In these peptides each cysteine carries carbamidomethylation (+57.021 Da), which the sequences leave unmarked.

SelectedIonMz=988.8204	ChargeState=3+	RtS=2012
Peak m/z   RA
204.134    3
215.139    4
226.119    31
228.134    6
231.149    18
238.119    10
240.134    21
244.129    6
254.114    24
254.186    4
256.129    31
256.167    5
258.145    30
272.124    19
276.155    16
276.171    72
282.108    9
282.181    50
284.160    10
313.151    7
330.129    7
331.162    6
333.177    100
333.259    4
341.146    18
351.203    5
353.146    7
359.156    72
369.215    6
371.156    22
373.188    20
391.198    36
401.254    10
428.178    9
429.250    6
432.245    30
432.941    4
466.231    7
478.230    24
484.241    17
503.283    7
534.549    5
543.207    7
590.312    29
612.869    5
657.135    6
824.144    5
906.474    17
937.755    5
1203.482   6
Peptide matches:
- FKDSPALFPSQDDLDRVEWQSAVGEK (90%)
Mods: none | Mass error: +3.1 ppm | Intensity explained: 62% | Backbone bonds with an ion: 9 of 25 | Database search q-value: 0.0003 | Residues the ladder does not order: F1-K2, P5-F8, P9-Q20, E25-K26
Peak assignments: 333.177 [y3]; 276.171 [b2]; 282.181 [int(PAL)]; 391.198 [b3]; 256.129 [int(SPA)]; 432.245 [y4]; 258.145 [y2-H2O]; 590.312 [y6]; 478.230 [b4]; 371.156 [int(DSPA)]; 373.188 [b3-H2O]; 906.474 [b8]; 276.155 [y2]; 238.119 [int(SPA-H2O)]; 428.178 [int(PSQD)]; 543.207 [int(PSQDD)]; 313.151 [int(PSQ)]; 503.283 [y5]; 369.215 [int(SPAL)]; 429.250 [int(PALF)]; 244.129 [int(KD)]; 228.134 [int(AVG)]; 331.162 [int(KDS)]

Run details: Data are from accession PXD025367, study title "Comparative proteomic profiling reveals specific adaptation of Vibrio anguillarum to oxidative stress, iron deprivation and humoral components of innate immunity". Taxon: Vibrio anguillarum. Enzymatic digestion was performed using trypsin. Fragmentation by HCD; spectra measured on Q Exactive.